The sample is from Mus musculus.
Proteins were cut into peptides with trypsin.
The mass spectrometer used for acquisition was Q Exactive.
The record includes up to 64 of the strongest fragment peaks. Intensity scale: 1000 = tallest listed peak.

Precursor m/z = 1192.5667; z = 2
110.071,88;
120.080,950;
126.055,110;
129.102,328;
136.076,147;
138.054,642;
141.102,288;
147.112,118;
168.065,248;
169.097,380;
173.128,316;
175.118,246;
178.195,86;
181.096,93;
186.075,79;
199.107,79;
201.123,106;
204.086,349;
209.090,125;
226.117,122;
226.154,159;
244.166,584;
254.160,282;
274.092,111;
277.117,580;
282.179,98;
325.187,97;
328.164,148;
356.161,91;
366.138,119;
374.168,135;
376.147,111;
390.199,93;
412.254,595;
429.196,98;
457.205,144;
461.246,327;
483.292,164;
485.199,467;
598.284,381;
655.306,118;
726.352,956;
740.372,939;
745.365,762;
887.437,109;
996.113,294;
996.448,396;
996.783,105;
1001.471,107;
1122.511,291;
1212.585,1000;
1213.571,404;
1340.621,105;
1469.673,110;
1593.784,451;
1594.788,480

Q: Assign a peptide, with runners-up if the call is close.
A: EPFELGELEQPNGGFPC(cam)APAPK - 0.99

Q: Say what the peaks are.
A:
m/z 1212.585: y12
m/z 120.080: imm. F
m/z 740.372: y7
m/z 412.254: y4
m/z 244.166: y2
m/z 277.117: int. FE
m/z 485.199: b4-H2O
m/z 598.284: b5-H2O
m/z 169.097: int. AP
m/z 129.102: y1-H2O
m/z 141.102: int. AP-CO
m/z 483.292: y5
m/z 226.154: y2-H2O
m/z 374.168: b3
m/z 209.090: b2-H2O
m/z 226.117: int. QP
m/z 147.112: y1
m/z 655.306: b6-H2O
m/z 1469.673: y14
m/z 887.437: y8
m/z 1001.471: y10
m/z 1340.621: y13
m/z 429.196: int. ELGE
m/z 390.199: int. FEL
m/z 356.161: b3-H2O
m/z 199.107: a2